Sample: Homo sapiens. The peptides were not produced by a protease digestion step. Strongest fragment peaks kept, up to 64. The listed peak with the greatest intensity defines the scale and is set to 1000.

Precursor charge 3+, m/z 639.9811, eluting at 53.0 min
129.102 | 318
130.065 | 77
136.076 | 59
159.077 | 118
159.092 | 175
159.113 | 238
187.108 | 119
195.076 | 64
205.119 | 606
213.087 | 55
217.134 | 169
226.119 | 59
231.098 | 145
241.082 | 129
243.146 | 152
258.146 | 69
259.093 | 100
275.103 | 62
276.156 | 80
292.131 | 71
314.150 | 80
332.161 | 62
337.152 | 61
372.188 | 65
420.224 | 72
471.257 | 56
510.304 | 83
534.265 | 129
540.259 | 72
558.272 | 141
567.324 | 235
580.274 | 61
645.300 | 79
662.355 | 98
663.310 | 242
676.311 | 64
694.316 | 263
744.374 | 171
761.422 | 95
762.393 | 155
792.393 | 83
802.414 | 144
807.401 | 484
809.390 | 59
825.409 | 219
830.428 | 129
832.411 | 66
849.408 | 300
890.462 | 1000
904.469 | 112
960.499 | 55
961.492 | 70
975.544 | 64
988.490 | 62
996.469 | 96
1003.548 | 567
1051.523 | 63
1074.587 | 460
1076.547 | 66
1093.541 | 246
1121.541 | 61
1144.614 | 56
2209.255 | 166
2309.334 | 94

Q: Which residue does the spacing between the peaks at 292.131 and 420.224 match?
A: Observed 128.093, residue mass 128.095, matched to lysine (K).

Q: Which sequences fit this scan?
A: EEGPGKNLPFSVENKWS [99%]

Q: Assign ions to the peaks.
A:
807.40 → b8-H2O
849.41 → y7
694.32 → b7-H2O
1093.54 → y9
663.31 → y5
825.41 → b8
159.09 → imm. W
744.37 → y6-H2O
762.39 → y6
231.10 → a2
830.43 → y15++
241.08 → b2-H2O
534.27 → y4
904.47 → b9-H2O
259.09 → b2
996.47 → y8
510.30 → int(PGKNL)
645.30 → y5-H2O
420.22 → y3
292.13 → y2
372.19 → int(ENK)
1051.52 → b10-H2O
332.16 → y5++
580.27 → b6-H2O
471.26 → int(VENK)
Likely co-fragmented peptide: KLYQEVEIASV/2 at m/z 639.85, with y2 205.12, y3 276.16, b5 662.36, b6 761.42, b7 890.46, b8 1003.55, b9 1074.59